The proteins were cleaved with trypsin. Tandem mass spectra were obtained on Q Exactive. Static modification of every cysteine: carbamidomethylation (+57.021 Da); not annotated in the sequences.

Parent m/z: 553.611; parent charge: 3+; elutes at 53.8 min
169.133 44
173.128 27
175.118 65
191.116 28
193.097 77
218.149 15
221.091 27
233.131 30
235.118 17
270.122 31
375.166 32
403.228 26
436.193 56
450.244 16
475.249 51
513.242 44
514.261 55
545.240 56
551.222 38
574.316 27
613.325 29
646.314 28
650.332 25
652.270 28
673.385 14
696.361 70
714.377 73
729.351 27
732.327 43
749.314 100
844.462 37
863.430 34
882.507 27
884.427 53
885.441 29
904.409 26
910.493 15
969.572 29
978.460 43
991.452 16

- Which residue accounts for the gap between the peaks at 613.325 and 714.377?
  The spacing comes out at 101.052. That corresponds to threonine (T), residue mass 101.048.

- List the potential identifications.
  RIEDVTPVPTDCTR, almost certain

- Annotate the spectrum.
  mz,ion
175.118,y1
436.193,y3
551.222,y4
652.270,y5
749.314,y6
375.166,y6++
514.261,b4
613.325,b5
714.377,b6
910.493,b8
191.116,b3-H2O++
696.361,b6-H2O
882.507,a8

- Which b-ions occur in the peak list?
  b4, b5, b6 and b8.

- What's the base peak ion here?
  Ion y6 is the peak at m/z 749.314: the last 6 residues (PTDCTR), charge 1+.